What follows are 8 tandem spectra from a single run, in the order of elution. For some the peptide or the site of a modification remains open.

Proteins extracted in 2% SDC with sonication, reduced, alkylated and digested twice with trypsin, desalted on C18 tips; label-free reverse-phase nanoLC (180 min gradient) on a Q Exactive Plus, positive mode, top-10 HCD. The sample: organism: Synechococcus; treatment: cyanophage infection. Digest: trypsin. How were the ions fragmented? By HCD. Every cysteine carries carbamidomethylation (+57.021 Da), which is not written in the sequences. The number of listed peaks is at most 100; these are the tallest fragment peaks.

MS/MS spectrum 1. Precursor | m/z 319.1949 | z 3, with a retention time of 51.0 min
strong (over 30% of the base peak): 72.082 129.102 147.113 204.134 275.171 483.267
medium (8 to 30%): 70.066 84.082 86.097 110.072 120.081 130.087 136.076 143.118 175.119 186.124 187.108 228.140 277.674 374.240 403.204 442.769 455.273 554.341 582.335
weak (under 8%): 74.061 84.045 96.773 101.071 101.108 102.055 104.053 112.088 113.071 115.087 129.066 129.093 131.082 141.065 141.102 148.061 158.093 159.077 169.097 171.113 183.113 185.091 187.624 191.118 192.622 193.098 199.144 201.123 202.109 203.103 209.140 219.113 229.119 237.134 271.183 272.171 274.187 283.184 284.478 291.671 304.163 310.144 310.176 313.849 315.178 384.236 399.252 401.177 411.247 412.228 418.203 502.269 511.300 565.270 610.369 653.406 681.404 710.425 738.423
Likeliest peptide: ASRPAVVAGK
Est. probability: 99%
Matched intensity: 74%
Bonds covered: 9 of 9
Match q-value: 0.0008
Termini: one end was not made by the enzyme
Ions assigned: 147.113: y(1) +K; 74.061: y(1)^2+; 204.134: y(2) +G; 275.171: y(3) +A; 374.240: y(4) +V; 187.624: y(4)^2+; 399.252: y(8)^2+; 442.769: y(9)^2+ +S; 159.077: b(2) +AS; 315.178: b(3) +R; 158.093: b(3)^2+; 412.228: b(4) +P; 483.267: b(5) +A; 582.335: b(6) +V; 291.671: b(6)^2+; 681.404: b(7) +V; 129.102: y(1)-H2O; 130.087: y(1)-NH3; 186.124: y(2)-H2O; 187.108: y(2)-NH3; 141.065: b(2)-H2O; 131.082: a(2); 384.236: a(4); 455.273: a(5); 554.341: a(6); 653.406: a(7); 101.071: int. AG-CO; 129.066: int. AG; 141.102: int. PA-CO; 143.118: int. AV-CO; 169.097: int. PA; 171.113: int. AV; 199.144: int. VV; 70.066: imm(P); 72.082: imm(V); 84.082: imm(K-NH3); 101.108: imm(K); 112.088: imm(R-NH3)

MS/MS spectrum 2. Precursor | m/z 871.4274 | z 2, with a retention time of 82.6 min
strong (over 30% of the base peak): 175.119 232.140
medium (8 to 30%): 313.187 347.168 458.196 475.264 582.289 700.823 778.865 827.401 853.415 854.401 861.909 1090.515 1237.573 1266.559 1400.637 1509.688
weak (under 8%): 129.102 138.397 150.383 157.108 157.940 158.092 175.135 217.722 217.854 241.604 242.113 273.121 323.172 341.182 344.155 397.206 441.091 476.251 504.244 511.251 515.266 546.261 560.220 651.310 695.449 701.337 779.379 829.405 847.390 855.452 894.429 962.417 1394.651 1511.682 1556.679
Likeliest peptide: SPGVYFKDEQDKN(deam)GR as its M+1 isotope
Est. probability: 90%
Matched intensity: 72%
Bonds covered: 12 of 14
Ions assigned: 175.119: y(1) +R; 232.140: y(2) +G; 347.168: y(3) +N(deam); 475.264: y(4) +K; 847.390: y(7) +EQD; 962.417: y(8) +D; 1090.515: y(9) +K; 1237.573: y(10) +F; 1400.637: y(11) +Y; 700.823: y(11)^2+; 778.865: y(13)^2+ +GV; 827.401: y(14)^2+ +P; 242.113: b(3) +SPG; 341.182: b(4) +V; 504.244: b(5) +Y; 651.310: b(6) +F; 894.429: b(8) +KD; 1266.559: b(11) +EQD; 1394.651: b(12) +K; 1509.688: b(13) +N(deam); 157.108: y(1)-H2O; 158.092: y(1)-NH3; 323.172: b(4)-H2O; 313.187: a(4); 476.251: a(5); 861.909: precursor-H2O^2+

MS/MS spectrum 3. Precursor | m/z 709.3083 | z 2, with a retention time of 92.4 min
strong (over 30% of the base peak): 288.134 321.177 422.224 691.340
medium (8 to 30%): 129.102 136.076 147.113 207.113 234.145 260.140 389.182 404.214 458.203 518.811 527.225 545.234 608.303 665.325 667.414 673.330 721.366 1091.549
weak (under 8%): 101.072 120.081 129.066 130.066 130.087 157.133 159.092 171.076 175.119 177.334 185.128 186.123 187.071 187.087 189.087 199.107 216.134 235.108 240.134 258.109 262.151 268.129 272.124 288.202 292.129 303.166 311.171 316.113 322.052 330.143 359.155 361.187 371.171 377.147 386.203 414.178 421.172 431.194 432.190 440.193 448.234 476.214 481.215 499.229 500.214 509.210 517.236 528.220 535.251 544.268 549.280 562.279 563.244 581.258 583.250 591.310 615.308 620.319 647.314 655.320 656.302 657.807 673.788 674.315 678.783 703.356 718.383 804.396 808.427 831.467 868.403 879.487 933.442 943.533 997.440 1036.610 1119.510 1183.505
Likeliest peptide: AYGEEM(ox)TATCLR
Est. probability: 90%
Matched intensity: 15%
Bonds covered: 11 of 11
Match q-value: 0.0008
Termini: one end was not made by the enzyme
Ions assigned: 175.119: y(1) +R; 288.202: y(2) +L; 448.234: y(3) +C; 549.280: y(4) +T; 620.319: y(5) +A; 721.366: y(6) +T; 361.187: y(6)^2+; 868.403: y(7) +M(ox); 997.440: y(8) +E; 499.229: y(8)^2+; 1183.505: y(10) +GE; 673.788: y(11)^2+ +Y; 235.108: b(2) +AY; 292.129: b(3) +G; 421.172: b(4) +E; 703.356: y(6)-H2O; 933.442: y(8)-CH4SO; 1119.510: y(10)-CH4SO; 583.250: y(10)-H2O^2+; 207.113: a(2); 136.076: imm(Y)

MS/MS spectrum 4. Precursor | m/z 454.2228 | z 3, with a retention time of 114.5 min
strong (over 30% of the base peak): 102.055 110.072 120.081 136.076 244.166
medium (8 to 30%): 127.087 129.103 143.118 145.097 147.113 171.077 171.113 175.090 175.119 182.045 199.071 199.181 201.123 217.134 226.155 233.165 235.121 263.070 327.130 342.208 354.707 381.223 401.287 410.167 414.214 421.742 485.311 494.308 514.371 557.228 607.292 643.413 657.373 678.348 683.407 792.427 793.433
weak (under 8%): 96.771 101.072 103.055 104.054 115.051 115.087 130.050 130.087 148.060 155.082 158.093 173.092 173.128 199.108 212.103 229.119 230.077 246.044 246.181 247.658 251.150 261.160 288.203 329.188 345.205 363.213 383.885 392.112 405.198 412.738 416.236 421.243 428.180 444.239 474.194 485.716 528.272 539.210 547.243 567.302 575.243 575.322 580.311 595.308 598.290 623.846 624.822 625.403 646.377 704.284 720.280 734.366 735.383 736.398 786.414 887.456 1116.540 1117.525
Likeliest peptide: FPGGDTEYLHPK
Est. probability: 99%
Matched intensity: 49%
Bonds covered: 9 of 11
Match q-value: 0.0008
Termini: one end was not made by the enzyme
Ions assigned: 147.113: y(1) +K; 244.166: y(2) +P; 381.223: y(3) +H; 494.308: y(4) +L; 247.658: y(4)^2+; 657.373: y(5) +Y; 329.188: y(5)^2+; 786.414: y(6) +E; 887.456: y(7) +T; 444.239: y(7)^2+; 1116.540: y(10) +GGD; 607.292: y(11)^2+ +P; 405.198: y(11)^3+; 474.194: b(5); 575.243: b(6) +T; 704.284: b(7) +E; 129.103: y(1)-H2O; 130.087: y(1)-NH3; 226.155: y(2)-H2O; 363.213: y(3)-H2O; 598.290: y(11)-H2O^2+; 557.228: b(6)-H2O; 217.134: a(2); 212.103: int. PGG; 230.077: int. GGD; 327.130: int. PGGD; 414.214: int. YLH; 428.180: int. PGGDT; 102.055: imm(E); 110.072: imm(H); 120.081: imm(F); 136.076: imm(Y)

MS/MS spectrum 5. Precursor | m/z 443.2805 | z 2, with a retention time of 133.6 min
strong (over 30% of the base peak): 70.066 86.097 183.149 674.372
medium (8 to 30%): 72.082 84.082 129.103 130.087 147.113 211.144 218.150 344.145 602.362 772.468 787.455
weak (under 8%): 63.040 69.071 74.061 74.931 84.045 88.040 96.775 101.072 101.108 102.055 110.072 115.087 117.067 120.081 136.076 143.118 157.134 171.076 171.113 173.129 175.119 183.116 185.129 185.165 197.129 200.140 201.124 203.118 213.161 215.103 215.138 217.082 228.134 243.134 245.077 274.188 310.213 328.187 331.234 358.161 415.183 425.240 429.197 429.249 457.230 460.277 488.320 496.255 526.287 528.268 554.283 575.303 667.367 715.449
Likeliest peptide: IGINTLVR
Est. probability: 85%
Matched intensity: 22%
Bonds covered: 6 of 7
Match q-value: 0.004
Termini: one end was not made by the enzyme
Ions assigned: 175.119: y(1) +R; 274.188: y(2) +V; 488.320: y(4) +TL; 602.362: y(5) +N; 715.449: y(6) +I; 772.468: y(7) +G; 171.113: b(2) +IG; 143.118: a(2); 72.082: imm(V); 74.061: imm(T); 86.097: imm(L/I)

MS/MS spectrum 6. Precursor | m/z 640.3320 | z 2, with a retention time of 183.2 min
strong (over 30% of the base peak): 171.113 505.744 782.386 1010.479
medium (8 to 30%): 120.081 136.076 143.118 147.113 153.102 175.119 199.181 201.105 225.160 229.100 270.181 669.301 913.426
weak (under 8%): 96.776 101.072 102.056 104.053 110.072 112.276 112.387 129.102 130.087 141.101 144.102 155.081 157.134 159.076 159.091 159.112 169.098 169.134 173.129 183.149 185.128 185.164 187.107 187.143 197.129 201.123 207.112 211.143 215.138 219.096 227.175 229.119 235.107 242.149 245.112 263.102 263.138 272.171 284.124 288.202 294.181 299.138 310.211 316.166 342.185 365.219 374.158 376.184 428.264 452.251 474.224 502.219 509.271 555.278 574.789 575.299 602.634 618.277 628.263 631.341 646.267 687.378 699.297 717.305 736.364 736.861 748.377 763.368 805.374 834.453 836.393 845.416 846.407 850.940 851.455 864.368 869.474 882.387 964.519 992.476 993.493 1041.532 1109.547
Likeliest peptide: GLVPMLCGSAFK
Est. probability: 99%
Matched intensity: 69%
Bonds covered: 10 of 11
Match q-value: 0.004
Termini: one end was not made by the enzyme
Ions assigned: 147.113: y(1) +K; 294.181: y(2) +F; 365.219: y(3) +A; 452.251: y(4) +S; 509.271: y(5) +G; 669.301: y(6) +C; 782.386: y(7) +L; 913.426: y(8) +M; 1010.479: y(9) +P; 505.744: y(9)^2+; 1109.547: y(10) +V; 555.278: y(10)^2+; 171.113: b(2) +GL; 270.181: b(3) +V; 129.102: y(1)-H2O; 130.087: y(1)-NH3; 992.476: y(9)-H2O; 153.102: b(2)-H2O; 143.118: a(2); 159.076: int. SA; 169.134: int. VP-CO; 197.129: int. VP; 201.105: int. PM-CO; 229.100: int. PM; 310.211: int. LVP; 342.185: int. PML; 502.219: int. PMLC; 646.267: int. PMLCGS; 104.053: imm(M); 120.081: imm(F)

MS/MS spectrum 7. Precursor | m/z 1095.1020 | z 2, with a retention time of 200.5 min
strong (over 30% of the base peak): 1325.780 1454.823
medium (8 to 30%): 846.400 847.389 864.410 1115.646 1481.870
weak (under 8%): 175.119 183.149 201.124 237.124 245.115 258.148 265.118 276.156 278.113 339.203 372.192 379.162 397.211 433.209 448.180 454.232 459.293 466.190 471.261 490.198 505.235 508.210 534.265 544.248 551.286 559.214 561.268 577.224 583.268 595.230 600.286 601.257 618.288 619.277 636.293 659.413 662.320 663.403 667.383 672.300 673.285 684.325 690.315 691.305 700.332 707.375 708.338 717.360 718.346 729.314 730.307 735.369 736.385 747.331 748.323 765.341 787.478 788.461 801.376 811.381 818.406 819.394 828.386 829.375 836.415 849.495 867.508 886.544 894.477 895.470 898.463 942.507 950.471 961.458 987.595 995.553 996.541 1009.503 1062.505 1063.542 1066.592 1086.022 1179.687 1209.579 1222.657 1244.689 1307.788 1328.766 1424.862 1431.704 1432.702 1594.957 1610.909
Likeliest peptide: no confident match

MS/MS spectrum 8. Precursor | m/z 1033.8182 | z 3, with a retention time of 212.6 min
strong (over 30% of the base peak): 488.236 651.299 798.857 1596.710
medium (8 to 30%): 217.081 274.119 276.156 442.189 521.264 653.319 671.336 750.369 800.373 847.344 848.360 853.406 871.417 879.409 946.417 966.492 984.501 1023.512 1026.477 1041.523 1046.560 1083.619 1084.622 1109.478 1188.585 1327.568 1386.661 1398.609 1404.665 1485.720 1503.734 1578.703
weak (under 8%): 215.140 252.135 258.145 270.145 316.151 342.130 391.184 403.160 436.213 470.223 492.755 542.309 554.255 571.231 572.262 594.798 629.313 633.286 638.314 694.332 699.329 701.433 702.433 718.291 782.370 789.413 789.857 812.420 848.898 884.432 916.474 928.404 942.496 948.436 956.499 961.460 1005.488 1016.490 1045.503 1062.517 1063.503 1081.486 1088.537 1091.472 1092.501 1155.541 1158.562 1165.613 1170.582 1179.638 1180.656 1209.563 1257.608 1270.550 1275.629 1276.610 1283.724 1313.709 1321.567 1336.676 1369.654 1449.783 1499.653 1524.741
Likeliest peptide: EAGPSGAVEALGFSEVPTAGDEFEVYPDEK as its M+2 isotope
Est. probability: 90%
Matched intensity: 40%
Bonds covered: 13 of 29
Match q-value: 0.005
Ions assigned: 276.156: y(2) +EK; 391.184: y(3) +D; 488.236: y(4) +P; 651.299: y(5) +Y; 750.369: y(6) +V; 879.409: y(7) +E; 1026.477: y(8) +F; 1270.550: y(10) +DE; 1327.568: y(11) +G; 1398.609: y(12) +A; 1499.653: y(13) +T; 1596.710: y(14) +P; 798.857: y(14)^2+; 442.189: b(5); 258.145: y(2)-H2O; 470.223: y(4)-H2O; 633.286: y(5)-H2O; 1578.703: y(14)-H2O; 789.857: y(14)-H2O^2+; 252.135: int. PTA-H2O; 270.145: int. PTA; 316.151: int. SEV; 342.130: int. PDE